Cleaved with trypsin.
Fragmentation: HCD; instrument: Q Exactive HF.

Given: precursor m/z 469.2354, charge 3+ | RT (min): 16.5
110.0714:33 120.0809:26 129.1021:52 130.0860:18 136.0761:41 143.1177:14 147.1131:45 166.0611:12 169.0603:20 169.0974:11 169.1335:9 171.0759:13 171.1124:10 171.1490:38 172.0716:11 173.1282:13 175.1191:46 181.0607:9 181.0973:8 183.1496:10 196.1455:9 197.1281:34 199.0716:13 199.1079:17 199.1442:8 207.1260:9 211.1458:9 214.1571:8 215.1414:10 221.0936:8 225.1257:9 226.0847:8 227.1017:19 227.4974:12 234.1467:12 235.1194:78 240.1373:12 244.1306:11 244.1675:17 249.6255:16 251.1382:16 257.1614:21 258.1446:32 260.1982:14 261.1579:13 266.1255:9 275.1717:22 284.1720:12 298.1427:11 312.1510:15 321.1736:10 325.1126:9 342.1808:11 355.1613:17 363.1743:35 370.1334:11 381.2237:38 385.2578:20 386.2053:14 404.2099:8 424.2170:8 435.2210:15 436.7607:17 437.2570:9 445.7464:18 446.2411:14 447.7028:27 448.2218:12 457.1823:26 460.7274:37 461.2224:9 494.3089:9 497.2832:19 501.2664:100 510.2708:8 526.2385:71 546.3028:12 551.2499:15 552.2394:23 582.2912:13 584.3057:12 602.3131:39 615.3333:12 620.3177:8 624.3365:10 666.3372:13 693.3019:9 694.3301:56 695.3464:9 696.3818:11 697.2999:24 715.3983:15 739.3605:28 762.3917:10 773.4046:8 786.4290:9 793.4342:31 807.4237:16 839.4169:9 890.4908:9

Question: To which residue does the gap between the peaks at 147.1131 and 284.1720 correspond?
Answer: gap=137.0589; residue=histidine (H); residue mass=137.0589

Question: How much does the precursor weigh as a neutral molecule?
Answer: 1404.684 Da, obtained as 3 × (m/z − 1.00728).

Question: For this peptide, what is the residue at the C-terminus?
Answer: K, lysine.

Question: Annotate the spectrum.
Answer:
ion	m/z
y1 +K	147.1131
y2 +H	284.1720
y3 +P	381.2237
y4 +L	494.3089
y6 +AM	696.3818
y7 +P	793.4342
y8 +P	890.4908
y8²⁺	445.7464
y1-H2O	129.1021
y1-NH3	130.0860
y9-NH3²⁺	501.2664
b2-H2O	199.0716
b4-H2O	370.1334
H immonium	110.0714

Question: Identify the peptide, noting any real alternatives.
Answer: ESGNQPPAMLPHK
Conf.: 0.99

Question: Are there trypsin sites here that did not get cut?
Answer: Missed sites: 0.

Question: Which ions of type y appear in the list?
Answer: y1, y2, y3, y4, y6, y7 and y8.

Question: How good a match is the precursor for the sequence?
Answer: The m/z should be 469.2346 in theory, so the error is +1.7 ppm.